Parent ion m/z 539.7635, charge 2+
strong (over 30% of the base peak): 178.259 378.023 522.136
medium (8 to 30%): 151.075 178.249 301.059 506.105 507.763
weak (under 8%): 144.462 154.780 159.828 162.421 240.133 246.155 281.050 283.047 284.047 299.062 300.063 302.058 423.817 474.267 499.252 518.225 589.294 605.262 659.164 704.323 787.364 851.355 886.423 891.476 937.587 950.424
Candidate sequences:
1. KVM(+15.99)DDLDRA [90%]
Mods: oxidation on M3; Formula: C43H75N13O17S; Monoisotopic mass: 1077.5125 Da; Error: -0.0 ppm; Backbone bonds with an ion: 6 of 8; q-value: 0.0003; Organism: Homo sapiens; Measured neutral mass: 1077.512 Da; Order not fixed by the main ion series: L6-D7, R8-A9
Peak annotations:
507.763 precursor-CH4SO++
474.267 y4
950.424 y8
589.294 y5
886.423 y8-CH4SO
851.355 y7
246.155 y2
605.262 b5
704.323 y6
787.364 y7-CH4SO

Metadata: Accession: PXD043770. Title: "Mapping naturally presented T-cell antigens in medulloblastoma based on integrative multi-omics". Sampled organism(s): Homo sapiens. Sample details: material: brain tumor tissue; clinical group: medulloblastoma; extract: HLA class I immunoprecipitation (W6/32). Protease treatment was omitted before the peptides were measured. Instrument: Orbitrap Fusion Lumos, CID.